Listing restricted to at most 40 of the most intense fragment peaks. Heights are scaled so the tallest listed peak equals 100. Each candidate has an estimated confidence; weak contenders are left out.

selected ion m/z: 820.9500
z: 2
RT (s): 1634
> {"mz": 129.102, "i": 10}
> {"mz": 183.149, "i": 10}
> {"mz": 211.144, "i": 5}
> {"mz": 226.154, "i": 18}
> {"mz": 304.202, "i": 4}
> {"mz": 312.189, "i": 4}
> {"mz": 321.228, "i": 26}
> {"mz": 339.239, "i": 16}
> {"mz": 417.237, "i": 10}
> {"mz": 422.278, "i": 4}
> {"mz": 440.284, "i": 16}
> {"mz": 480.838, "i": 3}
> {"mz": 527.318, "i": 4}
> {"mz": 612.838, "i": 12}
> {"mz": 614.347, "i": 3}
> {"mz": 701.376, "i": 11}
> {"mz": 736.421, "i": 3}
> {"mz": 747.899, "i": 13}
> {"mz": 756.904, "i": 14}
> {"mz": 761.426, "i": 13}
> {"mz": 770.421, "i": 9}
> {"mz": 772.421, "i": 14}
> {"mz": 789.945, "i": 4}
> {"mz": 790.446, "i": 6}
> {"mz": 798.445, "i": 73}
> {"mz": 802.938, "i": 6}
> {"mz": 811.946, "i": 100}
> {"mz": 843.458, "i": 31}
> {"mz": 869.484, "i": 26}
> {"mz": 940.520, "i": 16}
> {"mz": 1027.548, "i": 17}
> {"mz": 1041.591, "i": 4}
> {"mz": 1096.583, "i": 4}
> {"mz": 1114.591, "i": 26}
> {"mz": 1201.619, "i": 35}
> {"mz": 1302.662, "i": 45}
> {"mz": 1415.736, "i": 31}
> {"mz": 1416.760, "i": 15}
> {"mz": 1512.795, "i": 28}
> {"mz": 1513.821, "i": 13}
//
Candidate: KPLTSSSAAPQRPIST, very strong, 99%
Monoisotopic mass: 1639.8893 Da; Protein match: Microtubule-associated protein RP/EB family member 1 (MAPRE1, Q15691); Protein positions: 151-166; Protein's organism: Homo sapiens; Residues whose order the peaks leave open: Q11-R12, P13-S15
Marked peaks: 183.149 = PL-CO internal | 211.144 = PL internal | 226.154 = b2+ | 312.189 = PLT internal | 321.228 = b3-H2O+ | 339.239 = b3+ | 417.237 = y4+ | 422.278 = b4-H2O+ | 440.284 = b4+ | 527.318 = b5+ | 612.838 = b12++ | 614.347 = b6+ | 701.376 = b7+ | 747.899 = y15-H2O++ | 756.904 = y15++ | 761.426 = b15++ | 772.421 = b8+ | 798.445 = y7+ | 811.946 = parent-H2O++ | 843.458 = b9+ | 869.484 = y8+ | 940.520 = b10+ | 1027.548 = y10+ | 1096.583 = y11-H2O+ | 1114.591 = y11+ | 1201.619 = y12+ | 1302.662 = y13+ | 1415.736 = y14+ | 1512.795 = y15+

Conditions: The specimen is from Homo sapiens. For these spectra the fragmentation method was HCD.